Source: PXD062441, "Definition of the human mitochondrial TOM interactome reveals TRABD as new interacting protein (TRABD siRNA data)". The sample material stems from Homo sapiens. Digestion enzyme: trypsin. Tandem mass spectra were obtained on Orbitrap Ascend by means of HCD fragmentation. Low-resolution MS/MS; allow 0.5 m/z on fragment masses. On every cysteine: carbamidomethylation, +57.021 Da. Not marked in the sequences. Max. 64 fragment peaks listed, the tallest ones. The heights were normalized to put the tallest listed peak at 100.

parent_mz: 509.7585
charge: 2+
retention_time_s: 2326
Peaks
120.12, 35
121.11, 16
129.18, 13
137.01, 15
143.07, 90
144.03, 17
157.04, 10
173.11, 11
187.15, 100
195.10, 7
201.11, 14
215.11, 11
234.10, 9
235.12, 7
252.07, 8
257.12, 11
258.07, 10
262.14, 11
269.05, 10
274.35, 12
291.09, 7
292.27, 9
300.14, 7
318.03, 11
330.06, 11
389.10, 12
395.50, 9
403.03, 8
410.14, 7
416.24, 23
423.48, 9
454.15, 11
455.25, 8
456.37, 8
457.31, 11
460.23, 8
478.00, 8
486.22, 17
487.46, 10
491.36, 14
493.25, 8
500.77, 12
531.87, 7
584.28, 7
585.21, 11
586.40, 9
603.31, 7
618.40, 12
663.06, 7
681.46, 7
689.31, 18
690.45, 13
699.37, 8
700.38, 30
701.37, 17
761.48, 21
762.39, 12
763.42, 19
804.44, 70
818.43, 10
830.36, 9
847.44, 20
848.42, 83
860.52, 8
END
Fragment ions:
120.12: immonium F
187.15: a2
215.11: b2
252.07: y2-NH3
269.05: y2
330.06: b3
416.24: y3
500.77: p-H2O 2+
585.21: b6-H2O
603.31: b6
618.40: y5
689.31: y6
804.44: y7
847.44: b8-NH3
Peptide call: TLDAMAFNK[Label:13C(6)15N(2)] (prob. 99%)
Modifications: a heavy SILAC label on K9; Molecular formula: C38[13C]6H71N9[15N]2O14S; Theoretical neutral mass: 1017.5045 Da; Mass error: -2.0 ppm; Explained intensity: 33%; Bonds covered: 5 of 8; Protein match: Beta-hexosaminidase subunit beta (HEXB, P07686)